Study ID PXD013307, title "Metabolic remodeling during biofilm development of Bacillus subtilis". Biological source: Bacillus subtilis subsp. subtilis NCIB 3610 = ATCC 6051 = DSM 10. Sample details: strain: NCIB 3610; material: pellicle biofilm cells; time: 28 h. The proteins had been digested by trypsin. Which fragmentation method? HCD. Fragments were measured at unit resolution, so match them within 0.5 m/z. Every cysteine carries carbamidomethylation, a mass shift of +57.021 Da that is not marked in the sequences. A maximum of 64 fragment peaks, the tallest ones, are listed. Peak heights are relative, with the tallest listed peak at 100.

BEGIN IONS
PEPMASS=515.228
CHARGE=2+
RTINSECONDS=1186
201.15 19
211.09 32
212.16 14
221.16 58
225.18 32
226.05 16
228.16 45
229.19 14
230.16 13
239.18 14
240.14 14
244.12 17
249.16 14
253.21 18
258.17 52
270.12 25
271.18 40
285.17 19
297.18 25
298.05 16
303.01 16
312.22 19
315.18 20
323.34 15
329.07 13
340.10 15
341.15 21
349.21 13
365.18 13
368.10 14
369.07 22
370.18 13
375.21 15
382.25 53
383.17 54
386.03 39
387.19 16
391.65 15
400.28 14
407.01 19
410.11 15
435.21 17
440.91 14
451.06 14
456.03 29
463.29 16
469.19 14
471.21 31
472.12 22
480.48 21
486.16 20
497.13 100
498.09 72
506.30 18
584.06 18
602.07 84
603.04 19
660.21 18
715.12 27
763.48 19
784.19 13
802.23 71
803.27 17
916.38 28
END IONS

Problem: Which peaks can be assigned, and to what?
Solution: 271.18 = y2 +HD; 386.03 = y3 +D; 258.17 = y4²⁺ +E; 602.07 = y5 +S; 715.12 = y6 +L; 802.23 = y7 +S; 916.38 = y8 +N; 228.16 = b2 +LN; 315.18 = b3 +S; 368.10 = y3-H2O; 211.09 = b2-NH3; 297.18 = b3-H2O; 410.11 = b4-H2O; 506.30 = p-H2O²⁺; 603.04 = y5 iso1; 803.27 = y7 iso1

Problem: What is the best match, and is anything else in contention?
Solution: LNSLSEDHD
Posterior probability: 0.99
Also possible: n/a

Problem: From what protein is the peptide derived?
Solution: Uncharacterized protein YqjU (yqjU, P54558), residues 44 to 52.

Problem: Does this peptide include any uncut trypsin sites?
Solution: No.